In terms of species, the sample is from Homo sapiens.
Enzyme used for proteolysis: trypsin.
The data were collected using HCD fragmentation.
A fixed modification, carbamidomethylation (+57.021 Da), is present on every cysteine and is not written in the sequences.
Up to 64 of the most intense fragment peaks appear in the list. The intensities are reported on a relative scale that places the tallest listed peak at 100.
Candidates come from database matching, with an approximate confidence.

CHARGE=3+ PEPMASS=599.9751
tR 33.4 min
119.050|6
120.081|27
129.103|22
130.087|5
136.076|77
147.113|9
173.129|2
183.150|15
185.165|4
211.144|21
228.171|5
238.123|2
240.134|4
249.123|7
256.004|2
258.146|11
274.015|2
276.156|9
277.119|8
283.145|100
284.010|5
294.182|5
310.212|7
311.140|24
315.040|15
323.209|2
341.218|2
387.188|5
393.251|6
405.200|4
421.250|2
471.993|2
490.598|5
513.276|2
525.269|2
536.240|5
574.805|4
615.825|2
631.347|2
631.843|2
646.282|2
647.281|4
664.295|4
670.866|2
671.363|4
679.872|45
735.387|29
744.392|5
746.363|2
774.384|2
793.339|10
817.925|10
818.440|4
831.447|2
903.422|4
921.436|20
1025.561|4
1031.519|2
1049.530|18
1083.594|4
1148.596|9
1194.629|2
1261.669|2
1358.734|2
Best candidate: YFEPLVKKEQMEEK
Confidence in the match: 0.99
Chemical formula: C82H128N18O25S
Matched intensity: 85%
Backbone bonds with an ion: 13 of 13
Protein's organism: Homo sapiens
Measured neutral mass: 1796.903 Da
Order not shown by the fragments: none
Peak annotations:
- 147.113: y1 +K
- 276.156: y2 +E
- 405.200: y3 +E
- 536.240: y4 +M
- 664.295: y5 +Q
- 793.339: y6 +E
- 921.436: y7 +K
- 1049.530: y8 +K
- 525.269: y8^2+
- 1148.596: y9 +V
- 574.805: y9^2+
- 631.347: y10^2+ +L
- 1358.734: y11 +P
- 679.872: y11^2+
- 744.392: y12^2+ +E
- 817.925: y13^2+ +F
- 311.140: b2 +YF
- 631.843: b10^2+
- 129.103: y1-18
- 130.087: y1-17
- 258.146: y2-18
- 387.188: y3-18
- 646.282: y5-18
- 903.422: y7-18
- 1031.519: y8-18
- 670.866: y11-18^2+
- 671.363: y11-17^2+
- 735.387: y12-18^2+
- 283.145: a2
- 183.150: internal-PL-28
- 211.144: internal-PL
- 228.171: internal-VK
- 249.123: internal-FE-28
- 277.119: internal-FE
- 310.212: internal-PLV
- 120.081: F immonium
- 136.076: Y immonium